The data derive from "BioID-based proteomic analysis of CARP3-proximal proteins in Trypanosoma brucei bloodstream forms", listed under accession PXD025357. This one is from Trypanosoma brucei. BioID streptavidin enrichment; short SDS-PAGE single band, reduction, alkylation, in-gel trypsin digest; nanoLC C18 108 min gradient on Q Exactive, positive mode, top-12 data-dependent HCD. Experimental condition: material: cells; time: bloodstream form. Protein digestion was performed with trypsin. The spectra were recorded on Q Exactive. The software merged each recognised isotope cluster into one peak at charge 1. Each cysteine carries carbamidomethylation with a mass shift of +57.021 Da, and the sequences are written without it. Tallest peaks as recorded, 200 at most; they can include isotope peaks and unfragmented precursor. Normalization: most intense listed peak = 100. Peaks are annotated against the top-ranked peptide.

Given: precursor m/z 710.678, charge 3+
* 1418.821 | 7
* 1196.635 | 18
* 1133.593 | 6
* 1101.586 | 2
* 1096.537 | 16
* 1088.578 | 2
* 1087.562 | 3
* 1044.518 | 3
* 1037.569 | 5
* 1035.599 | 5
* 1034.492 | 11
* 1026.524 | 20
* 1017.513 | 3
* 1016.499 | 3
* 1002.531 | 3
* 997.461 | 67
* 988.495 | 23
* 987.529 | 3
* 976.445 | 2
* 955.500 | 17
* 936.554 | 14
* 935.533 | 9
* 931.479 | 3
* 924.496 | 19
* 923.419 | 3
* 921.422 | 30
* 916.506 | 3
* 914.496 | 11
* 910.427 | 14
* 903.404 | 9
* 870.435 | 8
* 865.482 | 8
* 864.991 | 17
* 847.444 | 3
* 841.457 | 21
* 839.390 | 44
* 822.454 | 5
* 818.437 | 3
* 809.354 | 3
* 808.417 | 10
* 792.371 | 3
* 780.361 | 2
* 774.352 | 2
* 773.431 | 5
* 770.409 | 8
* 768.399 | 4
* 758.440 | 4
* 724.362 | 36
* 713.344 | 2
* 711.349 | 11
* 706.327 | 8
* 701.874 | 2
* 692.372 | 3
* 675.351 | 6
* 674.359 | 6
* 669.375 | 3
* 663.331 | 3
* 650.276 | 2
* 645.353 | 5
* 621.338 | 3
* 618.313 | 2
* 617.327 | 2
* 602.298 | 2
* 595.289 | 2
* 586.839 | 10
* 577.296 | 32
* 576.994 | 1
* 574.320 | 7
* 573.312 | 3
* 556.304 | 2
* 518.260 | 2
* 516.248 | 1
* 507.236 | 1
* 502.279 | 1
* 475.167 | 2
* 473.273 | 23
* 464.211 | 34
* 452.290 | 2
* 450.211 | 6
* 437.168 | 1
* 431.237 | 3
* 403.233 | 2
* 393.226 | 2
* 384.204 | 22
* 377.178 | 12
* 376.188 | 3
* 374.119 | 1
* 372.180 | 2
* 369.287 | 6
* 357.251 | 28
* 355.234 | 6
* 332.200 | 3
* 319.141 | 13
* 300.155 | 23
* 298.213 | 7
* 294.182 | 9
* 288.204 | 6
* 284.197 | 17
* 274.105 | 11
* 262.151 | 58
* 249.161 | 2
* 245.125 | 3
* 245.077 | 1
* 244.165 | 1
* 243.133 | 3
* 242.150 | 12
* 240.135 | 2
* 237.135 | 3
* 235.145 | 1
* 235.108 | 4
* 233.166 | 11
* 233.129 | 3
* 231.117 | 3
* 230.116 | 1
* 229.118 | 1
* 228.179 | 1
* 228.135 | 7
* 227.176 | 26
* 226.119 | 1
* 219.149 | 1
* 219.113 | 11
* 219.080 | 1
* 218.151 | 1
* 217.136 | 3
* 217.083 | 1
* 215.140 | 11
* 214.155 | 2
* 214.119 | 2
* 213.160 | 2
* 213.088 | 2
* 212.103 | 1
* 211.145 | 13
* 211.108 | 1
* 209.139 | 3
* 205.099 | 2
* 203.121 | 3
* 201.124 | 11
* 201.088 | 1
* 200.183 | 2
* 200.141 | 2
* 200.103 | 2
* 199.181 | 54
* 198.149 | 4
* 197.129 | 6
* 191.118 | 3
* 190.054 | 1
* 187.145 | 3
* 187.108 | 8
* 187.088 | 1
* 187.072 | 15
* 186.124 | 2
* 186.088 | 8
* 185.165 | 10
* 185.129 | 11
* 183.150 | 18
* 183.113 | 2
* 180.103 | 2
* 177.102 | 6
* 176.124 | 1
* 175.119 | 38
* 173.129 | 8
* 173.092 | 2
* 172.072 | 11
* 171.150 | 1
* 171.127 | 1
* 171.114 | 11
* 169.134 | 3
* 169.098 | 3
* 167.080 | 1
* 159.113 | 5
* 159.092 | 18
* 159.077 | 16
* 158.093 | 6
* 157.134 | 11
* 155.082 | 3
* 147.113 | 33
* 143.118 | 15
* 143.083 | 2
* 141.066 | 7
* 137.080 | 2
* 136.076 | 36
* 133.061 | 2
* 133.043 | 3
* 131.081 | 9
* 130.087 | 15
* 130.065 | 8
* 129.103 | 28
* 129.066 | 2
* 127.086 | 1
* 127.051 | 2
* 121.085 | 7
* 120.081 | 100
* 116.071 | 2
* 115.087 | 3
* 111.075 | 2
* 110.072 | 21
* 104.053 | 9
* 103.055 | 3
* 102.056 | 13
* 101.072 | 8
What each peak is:
* 175.119 = y1 +R
* 262.151 = y2 +S
* 377.178 = y3 +D
* 464.211 = y4 +S
* 577.296 = y5 +I
* 724.362 = y6 +F
* 839.390 = y7 +D
* 910.427 = y8 +A
* 997.461 = y9 +S
* 1096.537 = y10 +V
* 227.176 = b2 +IL
* 284.197 = b3 +G
* 663.331 = b6 +YTD
* 792.371 = b7 +E
* 921.422 = b8 +E
* 158.093 = y1-NH3
* 245.125 = y2-NH3
* 903.404 = b8-H2O
* 1016.499 = b9-H2O
* 199.181 = a2
* 131.081 = int SA-CO
* 141.066 = int SA-H2O
* 143.118 = int LG-CO
* 159.077 = int SA
* 159.113 = int VS-CO
* 169.098 = int VS-H2O
* 171.114 = int LG
* 173.129 = int IS-CO
* 183.113 = int IS-H2O
* 185.165 = int LV-CO
* 187.072 = int AD
* 187.108 = int VS
* 201.124 = int IS
* 213.160 = int LV
* 215.140 = int EL-CO
* 217.083 = int TD
* 243.133 = int EL
* 245.077 = int DE
* 274.105 = int SAD
* 372.180 = int EEL
* 374.119 = int DEE
* 376.188 = int DFI
* 437.168 = int GYTD
* 475.167 = int TDEE
* 102.056 = imm(E)
* 120.081 = imm(F)
* 136.076 = imm(Y)
* 121.085 = imm(F) 13C
* 137.080 = imm(Y) 13C
* 176.124 = y1 13C
* 200.183 = a2 13C
* 228.179 = b2 13C
Likeliest peptide: ILGYTDEELVSADFISDSR
Probability correct: 99%
Backbone bonds with an ion: 15 of 18
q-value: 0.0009
Protein's organism: Trypanosoma brucei
Measured neutral mass: 2129.012 Da
Specificity: one end was not made by the enzyme